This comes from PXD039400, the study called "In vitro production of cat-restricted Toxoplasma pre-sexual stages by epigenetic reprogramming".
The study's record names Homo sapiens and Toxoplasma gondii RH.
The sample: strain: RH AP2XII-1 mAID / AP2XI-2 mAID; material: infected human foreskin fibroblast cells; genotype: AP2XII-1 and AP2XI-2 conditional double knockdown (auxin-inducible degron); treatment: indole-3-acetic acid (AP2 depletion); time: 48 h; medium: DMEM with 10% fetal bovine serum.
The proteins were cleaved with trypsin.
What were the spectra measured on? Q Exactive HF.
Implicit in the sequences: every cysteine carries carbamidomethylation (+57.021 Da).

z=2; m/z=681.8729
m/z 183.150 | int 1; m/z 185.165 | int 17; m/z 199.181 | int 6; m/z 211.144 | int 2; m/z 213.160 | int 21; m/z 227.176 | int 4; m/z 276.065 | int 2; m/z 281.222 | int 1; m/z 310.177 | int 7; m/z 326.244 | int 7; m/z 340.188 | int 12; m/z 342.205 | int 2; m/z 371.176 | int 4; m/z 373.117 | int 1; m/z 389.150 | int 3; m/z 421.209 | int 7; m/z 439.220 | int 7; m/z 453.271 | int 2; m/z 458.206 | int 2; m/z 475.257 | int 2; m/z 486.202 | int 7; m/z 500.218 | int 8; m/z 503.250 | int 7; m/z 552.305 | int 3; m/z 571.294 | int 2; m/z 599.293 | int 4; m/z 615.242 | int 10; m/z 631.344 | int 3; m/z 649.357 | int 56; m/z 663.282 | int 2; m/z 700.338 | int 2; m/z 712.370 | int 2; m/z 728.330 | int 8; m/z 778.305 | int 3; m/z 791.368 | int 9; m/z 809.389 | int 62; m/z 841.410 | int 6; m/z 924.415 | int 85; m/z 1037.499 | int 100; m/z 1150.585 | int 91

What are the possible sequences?
VLLLDCPLEYK
Reliability: secure

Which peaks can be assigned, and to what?
1037.499: y8, 1150.585: y9, 924.415: y7, 809.389: y6, 649.357: y5, 213.160: b2, 185.165: a2, 340.188: int. PLE, 500.218: int. CPLE, 326.244: b3, 503.250: int. PLEY, 310.177: y2, 486.202: int. LDCP, 421.209: y3-18, 439.220: y3, 199.181: int. LL-28, 227.176: int. LL, 371.176: int. CPL, 389.150: int. LDC, 552.305: y4, 631.344: y5-18, 276.065: int. DC, 342.205: int. LLD, 211.144: int. PL, 373.117: int. DCP, 183.150: int. PL-28

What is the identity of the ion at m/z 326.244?
mz=326.244; ion=b3; description=the first 3 residues (VLL), charge 1+